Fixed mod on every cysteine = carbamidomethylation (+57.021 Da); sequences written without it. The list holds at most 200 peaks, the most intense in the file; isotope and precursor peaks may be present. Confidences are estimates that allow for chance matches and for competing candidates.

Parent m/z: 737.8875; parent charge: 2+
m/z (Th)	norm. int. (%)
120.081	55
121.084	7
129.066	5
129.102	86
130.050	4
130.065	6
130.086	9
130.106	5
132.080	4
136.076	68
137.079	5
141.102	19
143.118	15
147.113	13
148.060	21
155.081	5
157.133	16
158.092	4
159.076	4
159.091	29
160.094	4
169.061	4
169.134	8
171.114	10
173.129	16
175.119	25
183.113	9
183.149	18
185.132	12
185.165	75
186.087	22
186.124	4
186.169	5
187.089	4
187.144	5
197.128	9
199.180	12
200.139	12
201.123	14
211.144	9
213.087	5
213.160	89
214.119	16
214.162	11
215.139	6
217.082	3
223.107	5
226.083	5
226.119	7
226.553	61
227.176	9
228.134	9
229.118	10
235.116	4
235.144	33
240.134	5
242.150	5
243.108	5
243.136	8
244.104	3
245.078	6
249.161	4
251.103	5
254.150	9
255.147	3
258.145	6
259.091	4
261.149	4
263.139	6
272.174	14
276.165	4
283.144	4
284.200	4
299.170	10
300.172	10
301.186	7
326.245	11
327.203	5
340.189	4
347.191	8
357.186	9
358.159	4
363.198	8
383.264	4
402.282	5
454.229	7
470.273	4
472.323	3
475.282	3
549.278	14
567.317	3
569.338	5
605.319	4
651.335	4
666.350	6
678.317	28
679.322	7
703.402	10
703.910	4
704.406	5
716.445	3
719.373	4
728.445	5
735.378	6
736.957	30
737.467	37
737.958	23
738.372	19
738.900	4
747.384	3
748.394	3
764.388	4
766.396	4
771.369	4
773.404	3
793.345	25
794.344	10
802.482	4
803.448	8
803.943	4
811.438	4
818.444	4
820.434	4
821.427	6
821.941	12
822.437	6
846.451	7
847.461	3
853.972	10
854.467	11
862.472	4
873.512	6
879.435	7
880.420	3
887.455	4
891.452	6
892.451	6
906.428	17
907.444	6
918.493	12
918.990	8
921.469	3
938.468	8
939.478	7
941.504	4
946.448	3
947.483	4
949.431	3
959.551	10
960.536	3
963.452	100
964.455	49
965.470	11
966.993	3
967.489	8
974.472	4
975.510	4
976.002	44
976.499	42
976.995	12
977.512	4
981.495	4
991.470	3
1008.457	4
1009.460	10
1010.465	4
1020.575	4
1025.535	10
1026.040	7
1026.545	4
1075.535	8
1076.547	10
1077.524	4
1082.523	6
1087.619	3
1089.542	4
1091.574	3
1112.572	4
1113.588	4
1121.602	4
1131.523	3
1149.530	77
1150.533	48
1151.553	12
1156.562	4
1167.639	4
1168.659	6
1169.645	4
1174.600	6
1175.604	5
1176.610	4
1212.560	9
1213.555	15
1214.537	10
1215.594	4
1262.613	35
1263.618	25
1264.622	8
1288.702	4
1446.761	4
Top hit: VIIWGIDEWSTR 99%
Modified residues: none | Elemental formula: C69H103N17O19 | Error: -0.8 ppm | Matched intensity: 32% | Bond coverage: 10 of 11 | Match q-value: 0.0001 | Protein match: ABC-type dipeptide transport system, periplasmic component (Ferpe_0761, H9UBI5) | Location: 287-298 | Species: Fervidobacterium pennivorans | Stretches of unproven order: V1-I2
Peak annotations: y1-NH3 at 158.092; imm(W) at 159.091; imm(W) isotope at 160.094; y1 at 175.119; a2 at 185.165; a2 isotope at 186.169; b2 at 213.160; b2 isotope at 214.162; y2 at 276.165; b3 at 326.245; internal IDE at 358.159; y3 at 363.198; internal IIWG at 470.273; y4 at 549.278; b5 at 569.338; y5 at 678.317; y5 isotope at 679.322; y6 at 793.345; y6 isotope at 794.344; y7 at 906.428; y8 at 963.452; y8 isotope at 964.455; b9 at 1112.572; y9-H2O at 1131.523; y9 at 1149.530; y9 isotope at 1150.533; y10 at 1262.613; y10 isotope at 1263.618; y10 2nd isotope at 1264.622

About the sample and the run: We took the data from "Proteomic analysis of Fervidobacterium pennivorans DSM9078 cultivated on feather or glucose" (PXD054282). The sample originates from Fervidobacterium pennivorans DSM 9078. Conditions of this sample: strain: DSM 9078; genome: CP003260. The protease here was trypsin. The spectra were recorded on Orbitrap Exploris 480.